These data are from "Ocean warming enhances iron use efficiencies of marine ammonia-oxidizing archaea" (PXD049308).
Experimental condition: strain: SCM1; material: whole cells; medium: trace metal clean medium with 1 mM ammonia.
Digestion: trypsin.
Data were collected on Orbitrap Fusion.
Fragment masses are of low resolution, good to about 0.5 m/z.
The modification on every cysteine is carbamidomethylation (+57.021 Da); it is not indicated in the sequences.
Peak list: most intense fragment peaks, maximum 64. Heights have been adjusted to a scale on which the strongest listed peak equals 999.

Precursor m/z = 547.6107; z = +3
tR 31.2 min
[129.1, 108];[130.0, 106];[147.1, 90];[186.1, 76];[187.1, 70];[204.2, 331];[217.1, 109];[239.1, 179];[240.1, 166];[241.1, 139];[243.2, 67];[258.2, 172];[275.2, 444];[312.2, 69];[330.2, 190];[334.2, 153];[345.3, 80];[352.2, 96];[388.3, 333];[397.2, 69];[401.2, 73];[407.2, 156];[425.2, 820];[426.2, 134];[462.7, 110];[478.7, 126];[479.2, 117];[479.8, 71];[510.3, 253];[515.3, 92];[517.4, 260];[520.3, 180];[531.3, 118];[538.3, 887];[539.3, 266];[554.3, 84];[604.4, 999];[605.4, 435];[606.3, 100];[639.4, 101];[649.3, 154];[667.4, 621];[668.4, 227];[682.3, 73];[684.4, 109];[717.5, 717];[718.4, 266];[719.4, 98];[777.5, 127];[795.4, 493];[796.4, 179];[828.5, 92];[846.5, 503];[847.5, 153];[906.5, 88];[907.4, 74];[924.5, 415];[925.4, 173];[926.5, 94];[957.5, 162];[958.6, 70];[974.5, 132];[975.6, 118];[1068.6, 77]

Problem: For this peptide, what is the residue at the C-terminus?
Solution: K = lysine.

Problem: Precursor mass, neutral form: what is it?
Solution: The neutral mass is 1639.810 Da, from (m/z − 1.00728) × 3.

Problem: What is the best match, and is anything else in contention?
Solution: HTGEIEQELSEIAGK
How sure: 99%

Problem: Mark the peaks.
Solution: 129.1: y1-18 | 147.1: y1 | 186.1: y2-18 | 204.2: y2 | 239.1: b2 | 258.2: y3-17 | 275.2: y3 | 334.2: b6^2+ | 388.3: y4 | 397.2: a4 | 407.2: b4-18 | 425.2: b4 | 426.2: b4 13C | 462.7: b8^2+ | 510.3: a5 or b9-18^2+ | 517.4: y5 | 520.3: b5-18 | 538.3: b5 | 539.3: b5 13C | 604.4: y6 | 605.4: y6 13C | 639.4: a6 | 649.3: b6-18 | 667.4: b6 | 668.4: b6 13C | 717.5: y7 | 718.4: y7 13C | 795.4: b7 | 796.4: b7 13C | 828.5: y8-18 | 846.5: y8 | 847.5: y8 13C | 924.5: b8 | 925.4: b8 13C | 957.5: y9-17 | 958.6: y9-17 13C | 974.5: y9

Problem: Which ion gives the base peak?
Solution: The ion y6 gives the peak at m/z 604.4; it corresponds to the last 6 residues (SEIAGK), charge 1+.

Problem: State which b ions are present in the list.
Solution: b2, b4, b5, b6, b7 and b8.

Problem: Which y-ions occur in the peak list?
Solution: y1, y2, y3, y4, y5, y6, y7, y8 and y9.